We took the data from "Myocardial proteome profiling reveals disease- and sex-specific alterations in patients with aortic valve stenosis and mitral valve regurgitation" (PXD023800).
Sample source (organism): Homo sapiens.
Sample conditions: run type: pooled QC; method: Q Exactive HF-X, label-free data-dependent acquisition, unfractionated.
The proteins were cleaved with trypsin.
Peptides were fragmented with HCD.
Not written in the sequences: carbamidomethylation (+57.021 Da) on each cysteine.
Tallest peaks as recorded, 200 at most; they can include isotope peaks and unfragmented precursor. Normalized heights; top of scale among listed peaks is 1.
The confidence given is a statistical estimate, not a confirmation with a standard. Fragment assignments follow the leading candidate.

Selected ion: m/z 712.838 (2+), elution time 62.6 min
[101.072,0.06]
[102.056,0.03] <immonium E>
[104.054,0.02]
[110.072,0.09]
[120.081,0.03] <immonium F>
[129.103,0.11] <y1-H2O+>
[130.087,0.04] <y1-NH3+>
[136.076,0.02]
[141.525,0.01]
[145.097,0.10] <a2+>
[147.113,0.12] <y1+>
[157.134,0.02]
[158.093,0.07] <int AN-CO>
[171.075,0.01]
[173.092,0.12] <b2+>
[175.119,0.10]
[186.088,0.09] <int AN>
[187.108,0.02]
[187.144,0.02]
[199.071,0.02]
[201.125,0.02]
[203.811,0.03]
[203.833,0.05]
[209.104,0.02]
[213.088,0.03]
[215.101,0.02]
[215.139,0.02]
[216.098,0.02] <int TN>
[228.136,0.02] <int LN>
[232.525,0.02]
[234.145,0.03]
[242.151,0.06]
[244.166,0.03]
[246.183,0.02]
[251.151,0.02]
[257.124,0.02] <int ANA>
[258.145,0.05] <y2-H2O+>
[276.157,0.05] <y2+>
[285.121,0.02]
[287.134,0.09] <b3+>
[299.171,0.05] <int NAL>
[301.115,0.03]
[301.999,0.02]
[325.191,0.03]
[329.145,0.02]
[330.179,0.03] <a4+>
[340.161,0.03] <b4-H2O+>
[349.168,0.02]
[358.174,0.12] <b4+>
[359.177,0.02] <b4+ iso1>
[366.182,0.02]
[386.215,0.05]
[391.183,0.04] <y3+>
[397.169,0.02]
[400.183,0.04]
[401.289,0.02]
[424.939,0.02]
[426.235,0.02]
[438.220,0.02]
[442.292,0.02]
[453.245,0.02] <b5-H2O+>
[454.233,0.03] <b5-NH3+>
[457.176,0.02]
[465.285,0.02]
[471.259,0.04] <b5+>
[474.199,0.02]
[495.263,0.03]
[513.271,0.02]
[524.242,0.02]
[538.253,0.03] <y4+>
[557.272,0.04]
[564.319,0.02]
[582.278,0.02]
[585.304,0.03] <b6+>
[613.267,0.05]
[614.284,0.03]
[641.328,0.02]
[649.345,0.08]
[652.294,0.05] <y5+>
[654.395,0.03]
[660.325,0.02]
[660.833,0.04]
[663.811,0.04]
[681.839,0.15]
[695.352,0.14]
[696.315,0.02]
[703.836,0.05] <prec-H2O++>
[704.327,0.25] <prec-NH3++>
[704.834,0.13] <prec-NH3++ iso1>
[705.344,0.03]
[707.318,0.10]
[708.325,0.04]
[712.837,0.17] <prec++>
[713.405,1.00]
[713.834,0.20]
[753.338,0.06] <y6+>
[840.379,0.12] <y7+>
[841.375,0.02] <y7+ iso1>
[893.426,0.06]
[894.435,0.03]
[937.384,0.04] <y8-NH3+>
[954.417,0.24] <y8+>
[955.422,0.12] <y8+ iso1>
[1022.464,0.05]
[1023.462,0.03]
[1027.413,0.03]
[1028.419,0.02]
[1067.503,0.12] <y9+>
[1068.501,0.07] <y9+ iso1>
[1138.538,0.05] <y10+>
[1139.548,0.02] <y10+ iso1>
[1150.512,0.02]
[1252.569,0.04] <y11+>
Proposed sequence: TANALNSTNFDEK (99%)
Calculated mass: 1423.6579 Da; Share of listed intensity explained: 45%; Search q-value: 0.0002; Protein match: ABC-type organic anion transporter ABCA8 (ABCA8, O94911); Residues the ladder does not order: T1-A2